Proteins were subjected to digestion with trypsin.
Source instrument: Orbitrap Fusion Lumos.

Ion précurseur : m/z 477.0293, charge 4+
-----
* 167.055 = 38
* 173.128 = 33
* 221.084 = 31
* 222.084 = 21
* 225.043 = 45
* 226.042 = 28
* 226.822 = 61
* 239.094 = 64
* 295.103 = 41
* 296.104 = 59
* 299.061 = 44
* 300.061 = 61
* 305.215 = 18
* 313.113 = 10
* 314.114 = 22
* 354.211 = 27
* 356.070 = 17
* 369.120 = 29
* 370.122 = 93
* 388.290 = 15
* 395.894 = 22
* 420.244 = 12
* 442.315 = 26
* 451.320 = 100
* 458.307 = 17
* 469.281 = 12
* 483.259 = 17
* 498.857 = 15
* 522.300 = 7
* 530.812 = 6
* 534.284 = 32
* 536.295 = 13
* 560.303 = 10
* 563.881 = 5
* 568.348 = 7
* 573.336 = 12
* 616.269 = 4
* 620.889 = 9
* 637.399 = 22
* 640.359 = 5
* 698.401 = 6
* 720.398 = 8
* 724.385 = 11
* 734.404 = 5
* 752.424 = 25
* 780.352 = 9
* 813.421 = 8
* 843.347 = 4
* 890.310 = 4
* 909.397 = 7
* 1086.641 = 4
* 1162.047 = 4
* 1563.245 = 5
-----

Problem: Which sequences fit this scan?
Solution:
1) [TMTpro]-DNMDELK[TMTpro]K[TMTpro] [99%]

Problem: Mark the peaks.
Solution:
m/z 451.320: y1 +K[TMTpro]
m/z 442.315: y2^2 +K[TMTpro]
m/z 498.857: y3^2 +L
m/z 620.889: y5^2 +DE
m/z 420.244: b1 +[TMTpro]-D
m/z 534.284: b2 +N
m/z 780.352: b4 +MD
m/z 909.397: b5 +E
m/z 305.215: whole tag

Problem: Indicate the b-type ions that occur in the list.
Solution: b1, b2, b4 and b5.

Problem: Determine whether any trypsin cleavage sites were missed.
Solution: The enzyme failed to cut after K7, giving a count of 1.